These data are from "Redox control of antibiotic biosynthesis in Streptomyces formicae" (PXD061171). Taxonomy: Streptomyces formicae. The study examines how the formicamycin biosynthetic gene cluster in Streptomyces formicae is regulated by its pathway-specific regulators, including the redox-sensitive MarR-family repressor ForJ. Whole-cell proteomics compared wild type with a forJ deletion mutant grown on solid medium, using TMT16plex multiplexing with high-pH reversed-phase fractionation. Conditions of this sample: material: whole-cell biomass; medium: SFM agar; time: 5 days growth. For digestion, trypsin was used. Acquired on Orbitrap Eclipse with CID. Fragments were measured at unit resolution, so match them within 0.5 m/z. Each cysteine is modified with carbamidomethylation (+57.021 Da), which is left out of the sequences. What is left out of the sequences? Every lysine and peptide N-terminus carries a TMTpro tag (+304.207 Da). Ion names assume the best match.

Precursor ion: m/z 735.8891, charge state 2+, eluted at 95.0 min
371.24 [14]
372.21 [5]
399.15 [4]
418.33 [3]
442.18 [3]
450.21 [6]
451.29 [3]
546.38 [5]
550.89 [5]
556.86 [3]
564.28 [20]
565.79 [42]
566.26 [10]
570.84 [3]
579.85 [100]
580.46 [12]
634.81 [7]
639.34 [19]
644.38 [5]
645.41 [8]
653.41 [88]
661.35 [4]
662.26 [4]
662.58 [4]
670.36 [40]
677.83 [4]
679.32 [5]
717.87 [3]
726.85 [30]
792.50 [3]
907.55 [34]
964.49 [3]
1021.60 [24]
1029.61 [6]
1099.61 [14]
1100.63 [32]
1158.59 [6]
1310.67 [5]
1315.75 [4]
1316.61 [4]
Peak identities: 418.33 b1, 450.21 y3, 546.38 b2, 564.28 y5, 579.85 b8++, 645.41 b3, 653.41 b9++, 661.35 y6-H2O, 679.32 y6, 726.85 precursor-H2O++, 792.50 b4, 907.55 b5, 964.49 b6, 1021.60 b7, 1158.59 b8
Candidate sequences:
- LQVFDGGHFF (confidence 99%)
Modifications: only the fixed ones | Formula: C65[13C]7H100N14[15N]2O17 | Mass error: +0.6 ppm | Intensity explained: 57% | Bonds covered: 9 of 9 | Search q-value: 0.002 | Protein match: Putative thioesterase (KY5_7339, A0A291QLE5) | Taxon: Streptomyces formicae | Observed mass: 1469.764 Da | Specificity: one end was not made by the enzyme | Order not shown by the fragments: none